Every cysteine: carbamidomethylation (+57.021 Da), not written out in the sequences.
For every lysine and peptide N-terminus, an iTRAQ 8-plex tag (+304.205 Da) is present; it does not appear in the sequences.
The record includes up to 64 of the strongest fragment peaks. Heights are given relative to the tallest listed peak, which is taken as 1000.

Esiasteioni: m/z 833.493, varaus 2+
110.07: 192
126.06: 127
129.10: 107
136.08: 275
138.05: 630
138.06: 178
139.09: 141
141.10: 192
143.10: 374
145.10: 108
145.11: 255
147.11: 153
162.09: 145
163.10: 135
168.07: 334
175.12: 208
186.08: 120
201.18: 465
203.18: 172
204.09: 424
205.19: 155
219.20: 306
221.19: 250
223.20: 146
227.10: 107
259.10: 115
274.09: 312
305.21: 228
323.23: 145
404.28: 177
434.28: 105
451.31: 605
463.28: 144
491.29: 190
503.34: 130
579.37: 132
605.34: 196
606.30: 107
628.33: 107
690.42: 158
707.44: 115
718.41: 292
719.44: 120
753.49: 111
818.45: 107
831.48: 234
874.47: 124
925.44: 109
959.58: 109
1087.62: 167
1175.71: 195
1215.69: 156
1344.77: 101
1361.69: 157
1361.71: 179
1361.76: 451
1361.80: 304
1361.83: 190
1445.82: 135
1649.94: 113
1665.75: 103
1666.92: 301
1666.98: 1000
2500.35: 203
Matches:
1. WNLLQQQK - very strong, 99%
Modified residues: only the fixed ones
Chemical formula: C62[13C]14H124N20[15N]2O19
Organism: Felis catus
Order not fixed by the main ion series: L4-Q5
Fragment ions: 451.31 (y1), 718.41 (b3), 605.34 (b2), 1175.71 (y7), 491.29 (b1), 1087.62 (b6), 690.42 (a3), 1215.69 (b7), 579.37 (y2), 707.44 (y3), 434.28 (y1-NH3)

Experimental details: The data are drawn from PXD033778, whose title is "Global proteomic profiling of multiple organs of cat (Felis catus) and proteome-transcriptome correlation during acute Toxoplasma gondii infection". The analysed material came from Felis catus. Conditions of this sample: time: 7 days post-infection. The sample was digested using trypsin. Which instrument? TripleTOF 5600.